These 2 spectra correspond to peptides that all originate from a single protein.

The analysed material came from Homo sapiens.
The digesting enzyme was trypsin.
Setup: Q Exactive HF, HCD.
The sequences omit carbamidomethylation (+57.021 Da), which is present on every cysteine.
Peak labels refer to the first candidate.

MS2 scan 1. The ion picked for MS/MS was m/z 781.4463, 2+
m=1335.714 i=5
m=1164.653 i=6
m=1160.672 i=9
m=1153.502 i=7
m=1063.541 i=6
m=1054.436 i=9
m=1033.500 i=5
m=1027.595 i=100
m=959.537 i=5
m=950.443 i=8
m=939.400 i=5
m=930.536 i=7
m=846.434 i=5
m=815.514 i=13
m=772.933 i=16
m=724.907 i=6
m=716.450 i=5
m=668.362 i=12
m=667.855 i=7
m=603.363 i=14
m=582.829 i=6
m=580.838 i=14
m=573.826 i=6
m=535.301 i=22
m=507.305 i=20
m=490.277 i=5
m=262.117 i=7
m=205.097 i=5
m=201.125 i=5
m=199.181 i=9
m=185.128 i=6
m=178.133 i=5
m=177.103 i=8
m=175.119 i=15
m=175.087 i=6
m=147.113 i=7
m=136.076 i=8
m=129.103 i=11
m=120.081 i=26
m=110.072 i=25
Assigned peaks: immonium H = 110.07, immonium F = 120.08, y1 = 175.12, internal-AL = 185.13, a2 = 199.18, a5 = 507.31, b5 = 535.30, y10-H2O²⁺ = 573.83, y10²⁺ = 582.83, y5 = 603.36, y12²⁺ = 668.36, y6 = 716.45, y13²⁺ = 724.91, precursor-NH3²⁺ = 772.93, y7 = 815.51, b8 = 846.43, y8 = 930.54, b9 = 959.54, y9 = 1027.60, y10 = 1164.65, y12 = 1335.71
Potential peptides:
  LIGNHPDVLPFALR - 0.99

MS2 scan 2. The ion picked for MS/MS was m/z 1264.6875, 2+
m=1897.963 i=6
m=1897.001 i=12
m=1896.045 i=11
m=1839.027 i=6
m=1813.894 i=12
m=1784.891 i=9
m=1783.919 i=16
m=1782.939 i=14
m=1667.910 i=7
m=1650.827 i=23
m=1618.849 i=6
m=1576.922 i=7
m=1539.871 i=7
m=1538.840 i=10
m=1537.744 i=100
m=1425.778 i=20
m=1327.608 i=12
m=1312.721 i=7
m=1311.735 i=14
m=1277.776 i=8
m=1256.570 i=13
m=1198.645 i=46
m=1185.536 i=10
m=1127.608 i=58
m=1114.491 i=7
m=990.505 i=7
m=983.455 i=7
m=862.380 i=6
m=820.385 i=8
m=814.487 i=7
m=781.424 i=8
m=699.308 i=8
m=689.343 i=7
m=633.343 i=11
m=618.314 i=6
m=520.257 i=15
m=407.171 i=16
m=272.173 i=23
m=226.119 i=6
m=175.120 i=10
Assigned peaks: y1 = 175.12, b3 = 407.17, b4 = 520.26, b5 = 633.34, y7 = 814.49, b8 = 990.51, y10 = 1127.61, y11 = 1198.65, y12 = 1311.74, b11-H2O = 1312.72, y13 = 1425.78, y14 = 1538.84, y15 = 1667.91, y16 = 1782.94, y17 = 1896.05
Potential peptides:
  GYWIILDELNLAPTDVLEALNR - 0.90

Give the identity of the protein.
Midasin (MDN1, Q9NU22).